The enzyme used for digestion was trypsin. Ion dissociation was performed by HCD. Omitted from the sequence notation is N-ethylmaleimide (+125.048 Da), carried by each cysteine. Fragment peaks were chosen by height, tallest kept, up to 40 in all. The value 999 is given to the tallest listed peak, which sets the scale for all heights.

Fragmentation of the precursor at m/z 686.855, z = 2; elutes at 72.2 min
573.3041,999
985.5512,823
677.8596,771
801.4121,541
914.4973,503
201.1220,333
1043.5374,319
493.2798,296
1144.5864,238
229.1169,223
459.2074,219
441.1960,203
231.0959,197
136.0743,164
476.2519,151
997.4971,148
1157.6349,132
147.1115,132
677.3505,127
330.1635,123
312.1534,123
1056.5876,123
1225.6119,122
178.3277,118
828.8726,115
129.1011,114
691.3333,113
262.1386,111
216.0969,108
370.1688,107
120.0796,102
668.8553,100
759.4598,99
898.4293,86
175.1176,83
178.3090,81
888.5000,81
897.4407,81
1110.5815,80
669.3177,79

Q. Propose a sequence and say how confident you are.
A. {"DLTELDLPPTMK": 0.99}

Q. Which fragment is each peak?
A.
147.1115	y1 +K
476.2519	y4 +PTM
573.3041	y5 +P
801.4121	y7 +DL
914.4973	y8 +L
1043.5374	y9 +E
1144.5864	y10 +T
229.1169	b2 +DL
330.1635	b3 +T
459.2074	b4 +E
129.1011	y1-H2O
312.1534	b3-H2O
441.1960	b4-H2O
201.1220	a2
231.0959	int(TE)

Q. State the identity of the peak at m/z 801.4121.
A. Identity of m/z 801.4121: y7 - the last 7 residues (DLPPTMK), charge 1+.

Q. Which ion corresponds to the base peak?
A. The peak at m/z 573.3041 is assigned to y5, which represents the last 5 residues (PPTMK), charge 1+.

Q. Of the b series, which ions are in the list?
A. b2, b3 and b4.